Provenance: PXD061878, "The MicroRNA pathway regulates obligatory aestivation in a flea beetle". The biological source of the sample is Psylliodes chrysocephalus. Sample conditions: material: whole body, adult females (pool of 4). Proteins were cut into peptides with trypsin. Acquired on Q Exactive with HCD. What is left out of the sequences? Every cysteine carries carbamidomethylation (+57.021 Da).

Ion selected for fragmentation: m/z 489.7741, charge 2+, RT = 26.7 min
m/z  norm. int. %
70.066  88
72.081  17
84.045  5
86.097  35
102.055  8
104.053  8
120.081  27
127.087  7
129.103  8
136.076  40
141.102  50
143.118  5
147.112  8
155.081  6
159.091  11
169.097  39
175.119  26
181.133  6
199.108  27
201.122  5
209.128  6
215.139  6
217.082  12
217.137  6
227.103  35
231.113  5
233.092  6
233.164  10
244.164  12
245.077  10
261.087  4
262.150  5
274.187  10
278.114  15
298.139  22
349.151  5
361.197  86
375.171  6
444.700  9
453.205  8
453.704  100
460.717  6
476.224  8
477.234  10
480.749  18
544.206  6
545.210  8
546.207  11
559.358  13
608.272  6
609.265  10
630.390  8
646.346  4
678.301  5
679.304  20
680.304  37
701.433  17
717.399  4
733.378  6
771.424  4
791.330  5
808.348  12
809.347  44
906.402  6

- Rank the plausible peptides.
  YNAAGTLLR
Chance of being right: 0.98

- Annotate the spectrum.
  175.119 → y1
559.358 → y5
630.390 → y6
701.433 → y7
278.114 → b2
349.151 → b3
261.087 → b2-NH3
86.097 → imm. L/I
136.076 → imm. Y

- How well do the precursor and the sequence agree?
  +4.3 ppm, based on a calculated m/z of 489.7720.

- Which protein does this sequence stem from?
  peptidylamidoglycolate lyase (PSYICH_LOCUS14091, A0A9P0DDQ7), residues 231 to 239.